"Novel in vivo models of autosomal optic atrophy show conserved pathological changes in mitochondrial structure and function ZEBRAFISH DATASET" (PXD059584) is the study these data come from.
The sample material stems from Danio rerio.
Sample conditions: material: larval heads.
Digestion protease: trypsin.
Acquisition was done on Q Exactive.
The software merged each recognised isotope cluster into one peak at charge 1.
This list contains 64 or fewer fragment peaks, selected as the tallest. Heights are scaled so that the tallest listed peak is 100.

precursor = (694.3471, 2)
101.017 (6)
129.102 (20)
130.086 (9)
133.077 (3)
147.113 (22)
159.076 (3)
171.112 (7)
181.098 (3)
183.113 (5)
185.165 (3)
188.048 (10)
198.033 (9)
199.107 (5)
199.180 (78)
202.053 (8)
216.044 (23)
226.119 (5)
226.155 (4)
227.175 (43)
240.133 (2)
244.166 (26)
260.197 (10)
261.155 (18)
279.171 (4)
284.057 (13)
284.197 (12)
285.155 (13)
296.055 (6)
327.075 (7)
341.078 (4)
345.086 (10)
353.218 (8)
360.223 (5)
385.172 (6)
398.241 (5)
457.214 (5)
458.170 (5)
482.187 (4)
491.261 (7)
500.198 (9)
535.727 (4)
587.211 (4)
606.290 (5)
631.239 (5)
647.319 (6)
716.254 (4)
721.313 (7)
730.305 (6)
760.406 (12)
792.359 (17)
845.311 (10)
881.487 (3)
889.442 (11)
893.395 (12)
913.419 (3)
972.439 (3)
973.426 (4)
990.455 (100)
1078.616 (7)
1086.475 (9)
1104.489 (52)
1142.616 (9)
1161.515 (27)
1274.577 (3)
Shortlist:
  ILGNPTADDMVNK	99%
Modified residues: none
Chemical formula: C58H98N16O21S
Precursor mass error: -1.2 ppm
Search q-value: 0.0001
Source protein: Myosin, light chain 1, alkali; skeletal, fast (myl1, Q6P0G6)
Residues: 90-102
Organism: Danio rerio
Residues the ladder does not order: none
Interpreted peaks: y(9) (990.455), a(2) (199.180), y(10) (1104.489), b(2) (227.175), y(11) (1161.515), y(1) (147.113), y(1)-H2O (129.102), y(2) (261.155), y(7) (792.359), int LGN (285.155), b(3) (284.197), y(8) (893.395), int PTADD (500.198), y(10)-H2O (1086.475), y(1)-NH3 (130.086), y(6) (721.313), y(4) (491.261), int LG (171.112), int PTAD (385.172), int PTADDM (631.239), int PT (199.107), b(4) (398.241), y(3) (360.223), y(5) (606.290), y(9)-NH3 (973.426), int PT-H2O (181.098), y(9)-H2O (972.439)